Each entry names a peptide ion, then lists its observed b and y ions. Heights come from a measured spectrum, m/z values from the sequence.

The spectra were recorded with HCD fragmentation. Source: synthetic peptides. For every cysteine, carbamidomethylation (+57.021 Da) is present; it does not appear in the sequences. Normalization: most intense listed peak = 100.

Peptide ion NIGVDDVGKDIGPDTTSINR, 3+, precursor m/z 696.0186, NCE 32
175.119; 10% "y(1)"
228.134; 71% "b(2)"
285.156; 35% "b(3)"
289.162; 11% "y(2)"
384.224; 2% "b(4)"
452.230; 14% "y(8)++"
480.741; 6% "y(9)++"
489.278; 17% "y(4)"
499.251; 2% "b(5)"
590.326; 19% "y(5)"
592.301; 1% "b(12)++"
658.844; 11% "y(12)++"
687.355; 29% "y(13)++"
691.373; 44% "y(6)"
736.889; 20% "y(14)++"
794.402; 17% "y(15)++"
806.400; 16% "y(7)"
842.905; 2% "b(17)++"
851.916; 29% "y(16)++"
899.447; 19% "b(18)++"
901.450; 13% "y(17)++"
903.453; 40% "y(8)"
929.961; 100% "y(18)++"
956.468; 2% "b(19)++"
960.474; 97% "y(9)"
1013.490; 8% "b(10)"
1073.559; 29% "y(10)"
1188.585; 38% "y(11)"
1316.680; 2% "y(12)"
1373.702; 14% "y(13)"

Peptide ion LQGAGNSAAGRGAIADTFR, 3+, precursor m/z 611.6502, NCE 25
175.119; 1% "y(1)"
242.150; 23% "b(2)"
299.171; 4% "b(3)"
370.208; 2% "b(4)"
423.235; 2% "y(3)"
532.286; 1% "y(10)++"
538.262; 1% "y(4)"
556.284; 1% "b(13)++"
567.804; 2% "y(11)++"
609.299; 1% "y(5)"
646.839; 4% "y(13)++"
699.342; 1% "b(8)"
703.860; 2% "y(14)++"
705.858; 1% "b(16)++"
722.383; 1% "y(6)"
732.371; 14% "y(15)++"
767.890; 7% "y(16)++"
796.400; 100% "y(17)++"
860.430; 4% "y(18)++"

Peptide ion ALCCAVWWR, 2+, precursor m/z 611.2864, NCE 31
175.119; 16% "y(1)"
185.128; 21% "b(2)"
345.159; 16% "b(3)"
361.198; 29% "y(2)"
505.190; 3% "b(4)"
519.226; 30% "y(7)++"
547.278; 73% "y(3)"
575.768; 3% "y(8)++"
576.227; 5% "b(5)"
646.346; 45% "y(4)"
675.295; 2% "b(6)"
717.383; 66% "y(5)"
861.375; 3% "b(7)"
877.414; 94% "y(6)"
1037.444; 100% "y(7)"
1150.528; 1% "y(8)"